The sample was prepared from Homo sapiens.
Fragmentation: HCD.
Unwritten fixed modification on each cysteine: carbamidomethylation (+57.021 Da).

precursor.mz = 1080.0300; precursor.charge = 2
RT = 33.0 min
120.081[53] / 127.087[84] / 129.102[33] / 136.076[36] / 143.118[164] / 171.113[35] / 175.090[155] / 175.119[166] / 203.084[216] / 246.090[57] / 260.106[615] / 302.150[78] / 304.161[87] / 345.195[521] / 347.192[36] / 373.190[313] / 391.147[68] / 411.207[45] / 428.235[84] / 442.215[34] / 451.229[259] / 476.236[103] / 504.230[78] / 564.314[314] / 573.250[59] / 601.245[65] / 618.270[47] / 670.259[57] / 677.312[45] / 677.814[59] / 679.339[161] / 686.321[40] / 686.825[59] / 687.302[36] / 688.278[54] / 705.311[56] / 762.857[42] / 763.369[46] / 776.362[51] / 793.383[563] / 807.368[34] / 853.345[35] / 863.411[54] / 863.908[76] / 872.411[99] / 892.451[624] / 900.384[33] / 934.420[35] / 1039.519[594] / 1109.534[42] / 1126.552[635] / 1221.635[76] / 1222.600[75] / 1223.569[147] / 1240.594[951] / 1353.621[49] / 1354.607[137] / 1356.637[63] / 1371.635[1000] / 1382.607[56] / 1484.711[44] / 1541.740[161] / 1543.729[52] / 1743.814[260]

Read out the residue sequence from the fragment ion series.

The precursor ion at m/z 1080.0300 carries charge 2+, so its neutral mass is 2158.045 Da.

The y ions, taken from the C-terminus, build up from water plus a proton (19.018):
y1 175.119: +156.101 = R
y2 304.161: +129.042 = E
y3 451.229: +147.068 = F
y4 564.314: +113.085 = L/I
y5 679.339: +115.025 = D
y6 793.383: +114.044 = N
y7 892.451: +99.068 = V
y8 1039.519: +147.068 = F
y9 1126.552: +87.033 = S
y10 1240.594: +114.042 = N
y11 1371.635: +131.041 = M
y12 1484.711: +113.076 = L/I
y13 1541.740: +57.029 = G
y15 1743.814: +202.074 = possibly A + M, or D + S (order not shown)
Difference between MH+ and the last y ion: 415.24 = a gap, not read here

That gives {415.24}{202.074}GLMNSFVNDLFER; these steps do not settle the rest. Mass does not tell L from I, so L stands for either.

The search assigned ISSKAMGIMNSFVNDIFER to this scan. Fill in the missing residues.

ISSK weighs 415.243, for the gap of 415.24.
AM weighs 202.078, for the gap of 202.074.
Calculated mass 2158.055 Da; observed 2158.045 Da.

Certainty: almost certain
Marked peaks:
- 120.08: imm F
- 143.12: int GI-CO
- 171.11: int GI
- 175.09: int AM-CO
- 175.12: y1
- 203.08: int AM
- 246.09: int MN
- 260.11: int AMG
- 304.16: y2
- 373.19: int AMGI
- 451.23: y3
- 564.31: y4
- 677.31: y11-H2O++
- 677.81: y11-NH3++
- 679.34: y5
- 686.32: y11++
- 686.83: y11++ 13C
- 762.86: y13-NH3++
- 776.36: y6-NH3
- 793.38: y6
- 863.41: y15-H2O++
- 863.91: y15-H2O++ 13C
- 872.41: y15++
- 892.45: y7
- 1039.52: y8
- 1109.53: y9-NH3
- 1126.55: y9
- 1223.57: y10-NH3
- 1240.59: y10
- 1353.62: y11-H2O
- 1354.61: y11-NH3
- 1371.64: y11
- 1484.71: y12
- 1541.74: y13
- 1743.81: y15